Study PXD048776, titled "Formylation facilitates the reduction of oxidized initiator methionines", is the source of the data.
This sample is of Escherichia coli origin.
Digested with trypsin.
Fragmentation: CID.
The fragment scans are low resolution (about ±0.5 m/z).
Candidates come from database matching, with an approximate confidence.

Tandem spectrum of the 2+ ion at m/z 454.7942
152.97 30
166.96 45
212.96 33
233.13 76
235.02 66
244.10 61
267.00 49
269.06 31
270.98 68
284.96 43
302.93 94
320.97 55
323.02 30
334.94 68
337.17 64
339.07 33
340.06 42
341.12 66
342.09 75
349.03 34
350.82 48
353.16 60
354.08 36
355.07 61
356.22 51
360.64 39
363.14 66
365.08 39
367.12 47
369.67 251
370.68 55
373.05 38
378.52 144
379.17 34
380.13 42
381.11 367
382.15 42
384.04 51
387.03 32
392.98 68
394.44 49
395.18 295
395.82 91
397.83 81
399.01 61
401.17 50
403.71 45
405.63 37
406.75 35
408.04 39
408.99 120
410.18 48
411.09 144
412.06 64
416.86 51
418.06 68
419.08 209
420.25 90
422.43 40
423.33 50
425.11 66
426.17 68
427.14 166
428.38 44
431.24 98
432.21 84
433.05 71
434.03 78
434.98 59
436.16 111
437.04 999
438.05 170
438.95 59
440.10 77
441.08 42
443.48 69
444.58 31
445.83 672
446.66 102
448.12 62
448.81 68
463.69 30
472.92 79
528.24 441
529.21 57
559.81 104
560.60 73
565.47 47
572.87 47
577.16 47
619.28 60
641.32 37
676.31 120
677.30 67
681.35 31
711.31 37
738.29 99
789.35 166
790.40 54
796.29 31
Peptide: GLPIPVVIT, near certain
Theoretical neutral mass: 907.5743 Da; Precursor error: -0.4 ppm; From protein: Large ribosomal subunit protein uL11 (rplK, P0A7J9); Position in protein: 52-60; Taxon: Escherichia coli; Measured neutral mass: 907.574 Da
Peaks accounted for:
445.83 precursor-H2O²⁺
528.24 y5
381.11 b4
789.35 b8
676.31 b7
738.29 y7
431.24 y4
233.13 y2
677.30 b7 isotope
363.14 b4-H2O
529.21 y5 isotope
790.40 b8 isotope
577.16 b6
382.15 b4 isotope
641.32 y6
152.97 b2-H2O